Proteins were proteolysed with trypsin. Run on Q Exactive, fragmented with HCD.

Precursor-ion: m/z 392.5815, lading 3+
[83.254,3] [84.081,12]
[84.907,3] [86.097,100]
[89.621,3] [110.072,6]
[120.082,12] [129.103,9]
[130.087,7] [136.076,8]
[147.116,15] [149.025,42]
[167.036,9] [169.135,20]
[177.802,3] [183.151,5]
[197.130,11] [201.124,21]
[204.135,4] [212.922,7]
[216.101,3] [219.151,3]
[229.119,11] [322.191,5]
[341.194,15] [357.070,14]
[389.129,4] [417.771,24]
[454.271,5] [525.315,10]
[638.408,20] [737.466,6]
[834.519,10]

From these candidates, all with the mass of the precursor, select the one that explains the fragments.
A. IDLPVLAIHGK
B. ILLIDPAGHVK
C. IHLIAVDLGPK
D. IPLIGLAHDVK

Which one? A, IDLPVLAIHGK. Matched b and y ions: 10 for A, 1 for B, 1 for C and 1 for D.

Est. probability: 99%
Peaks accounted for:
  86.097 immonium L/I
  417.771 y8 2+
  201.124 a2
  638.408 y6
  169.135 int PV-CO
  341.194 y3
  147.116 y1
  84.081 immonium K-NH3
  197.130 int PV
  229.119 b2
  525.315 y5
  834.519 y8
  129.103 y1-H2O
  130.087 y1-NH3
  110.072 immonium H
  737.466 y7
  454.271 y4
  204.135 y2